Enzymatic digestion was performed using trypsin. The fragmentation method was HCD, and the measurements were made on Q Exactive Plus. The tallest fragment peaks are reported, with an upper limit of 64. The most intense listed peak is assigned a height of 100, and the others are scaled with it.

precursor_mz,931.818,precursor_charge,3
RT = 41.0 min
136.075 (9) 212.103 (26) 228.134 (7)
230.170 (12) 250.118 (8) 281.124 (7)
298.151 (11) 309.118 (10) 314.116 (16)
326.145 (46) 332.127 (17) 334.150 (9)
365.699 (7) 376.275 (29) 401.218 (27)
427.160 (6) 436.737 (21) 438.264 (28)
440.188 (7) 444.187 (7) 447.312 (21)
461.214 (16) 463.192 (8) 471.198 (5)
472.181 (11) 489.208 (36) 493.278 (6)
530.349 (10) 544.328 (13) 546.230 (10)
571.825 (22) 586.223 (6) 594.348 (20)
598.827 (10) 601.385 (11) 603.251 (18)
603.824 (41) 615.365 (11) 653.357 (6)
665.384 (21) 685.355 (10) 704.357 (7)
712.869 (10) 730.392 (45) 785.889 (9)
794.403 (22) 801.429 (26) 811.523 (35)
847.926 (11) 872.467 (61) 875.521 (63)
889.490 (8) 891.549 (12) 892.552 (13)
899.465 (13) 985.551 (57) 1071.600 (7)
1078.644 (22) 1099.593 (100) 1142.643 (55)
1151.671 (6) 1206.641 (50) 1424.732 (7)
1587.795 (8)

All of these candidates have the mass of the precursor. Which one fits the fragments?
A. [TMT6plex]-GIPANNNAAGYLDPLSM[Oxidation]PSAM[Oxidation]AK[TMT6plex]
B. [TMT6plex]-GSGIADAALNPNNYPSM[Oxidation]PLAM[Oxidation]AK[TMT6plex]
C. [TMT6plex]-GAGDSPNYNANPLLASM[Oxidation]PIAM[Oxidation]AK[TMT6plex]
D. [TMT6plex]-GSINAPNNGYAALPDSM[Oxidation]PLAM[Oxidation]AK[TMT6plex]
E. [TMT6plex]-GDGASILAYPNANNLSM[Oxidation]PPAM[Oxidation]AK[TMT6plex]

B
Ion types: b and y; matched: 4 for A, 19 for B, 6 for C, 6 for D and 8 for E.

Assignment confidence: firm, 99%
Fragment matches: [(376.275, "y1"), (447.312, "y2"), (594.348, "y3"), (665.384, "y4"), (875.521, "y6"), (438.264, "y6(2+)"), (1206.641, "y9"), (603.824, "y9(2+)"), (685.355, "y10(2+)"), (847.926, "y13(2+)"), (544.328, "b4"), (615.365, "b5"), (730.392, "b6"), (801.429, "b7"), (872.467, "b8"), (985.551, "b9"), (1099.593, "b10"), (1424.732, "b13"), (1587.795, "b14"), (530.349, "y3-CH4SO"), (601.385, "y4-CH4SO"), (811.523, "y6-CH4SO"), (1142.643, "y9-CH4SO"), (571.825, "y9-CH4SO(2+)"), (653.357, "y10-CH4SO(2+)"), (1071.600, "a10"), (212.103, "internal-NP"), (228.134, "internal-LN"), (314.116, "internal-PSM[Oxidation]-H2O"), (326.145, "internal-NPN"), (332.127, "internal-PSM[Oxidation]"), (440.188, "internal-NPNN"), (489.208, "internal-PNNY"), (136.075, "imm(Y)"), (230.170, "tag ion")]